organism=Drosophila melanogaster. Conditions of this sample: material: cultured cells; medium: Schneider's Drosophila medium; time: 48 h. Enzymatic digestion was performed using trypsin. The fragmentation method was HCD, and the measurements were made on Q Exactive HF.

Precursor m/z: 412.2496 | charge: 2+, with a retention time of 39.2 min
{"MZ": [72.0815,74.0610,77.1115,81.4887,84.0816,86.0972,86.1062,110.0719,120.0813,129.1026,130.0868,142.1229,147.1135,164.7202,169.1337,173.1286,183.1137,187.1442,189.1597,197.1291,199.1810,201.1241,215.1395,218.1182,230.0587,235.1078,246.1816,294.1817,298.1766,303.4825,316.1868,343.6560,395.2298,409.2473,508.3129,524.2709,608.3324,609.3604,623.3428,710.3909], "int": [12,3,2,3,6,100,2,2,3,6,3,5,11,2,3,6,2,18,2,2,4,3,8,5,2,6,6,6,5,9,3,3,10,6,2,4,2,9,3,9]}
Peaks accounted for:
147.1135: y1 +K
294.1817: y2 +F
395.2298: y3 +T
508.3129: y4 +I
609.3604: y5 +T
215.1395: b2 +LT
316.1868: b3 +T
129.1026: y1-H2O
130.0868: y1-NH3
197.1291: b2-H2O
298.1766: b3-H2O
187.1442: a2
74.0610: imm. T
84.0816: imm. K-NH3
86.0972: imm. L/I
120.0813: imm. F
Candidates, best first:
#1 LTTITFK (0.99)
PTMs: none
Elemental formula: C39H66N8O11
Precursor mass error: -0.6 ppm
Backbone bonds with an ion: 5 of 6